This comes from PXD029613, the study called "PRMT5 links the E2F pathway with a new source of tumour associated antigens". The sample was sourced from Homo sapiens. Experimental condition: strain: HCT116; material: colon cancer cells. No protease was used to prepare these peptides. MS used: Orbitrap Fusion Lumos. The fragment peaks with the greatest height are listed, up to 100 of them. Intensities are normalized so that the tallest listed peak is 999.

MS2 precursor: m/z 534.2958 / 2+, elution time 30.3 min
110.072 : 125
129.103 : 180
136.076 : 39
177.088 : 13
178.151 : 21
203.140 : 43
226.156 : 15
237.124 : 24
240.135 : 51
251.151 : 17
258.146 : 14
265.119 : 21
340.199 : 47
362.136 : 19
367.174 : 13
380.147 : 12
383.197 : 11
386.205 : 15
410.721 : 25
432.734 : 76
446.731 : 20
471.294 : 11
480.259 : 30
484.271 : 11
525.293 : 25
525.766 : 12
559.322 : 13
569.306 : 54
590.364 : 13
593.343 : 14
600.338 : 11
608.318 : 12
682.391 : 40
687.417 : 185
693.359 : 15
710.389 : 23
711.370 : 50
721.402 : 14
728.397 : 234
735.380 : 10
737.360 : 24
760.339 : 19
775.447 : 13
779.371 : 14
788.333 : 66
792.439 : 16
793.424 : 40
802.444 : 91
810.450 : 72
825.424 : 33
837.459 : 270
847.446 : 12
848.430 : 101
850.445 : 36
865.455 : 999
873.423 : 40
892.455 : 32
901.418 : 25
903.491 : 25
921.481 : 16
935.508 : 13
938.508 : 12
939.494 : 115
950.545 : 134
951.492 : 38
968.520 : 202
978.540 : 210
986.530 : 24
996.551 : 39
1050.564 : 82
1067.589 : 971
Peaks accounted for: y2 +IA at 203.14, y3 +H at 340.20, y5 +TQ at 569.31, y6 +I at 682.39, y7 +Q at 810.45, y8 +E at 939.49, b2 +KE at 258.15, b3 +Q at 386.21, b5 +IT at 600.34, b6 +Q at 728.40, b7 +H at 865.46, b8 +I at 978.54, y7-H2O at 792.44, y7-NH3 at 793.42, y8-H2O at 921.48, b2-H2O at 240.14, b6-H2O at 710.39, b6-NH3 at 711.37, b7-H2O at 847.45, b7-NH3 at 848.43, a7 at 837.46, a8 at 950.55, p-H2O^2 at 525.29, p at 1067.59, int(HI) at 251.15, int(TQH) at 367.17, int(ITQH) at 480.26, H immonium at 110.07
ID: KEQITQHIA, 99%
Modifications: none; Chemical formula: C46H78N14O15; Calculated mass: 1066.5771 Da; Error: -0.1 ppm; Intensity explained: 70%; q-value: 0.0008; Source protein: DNA ligase 3 (LIG3, P49916); Protein positions: 174-182; Residues whose order the peaks leave open: none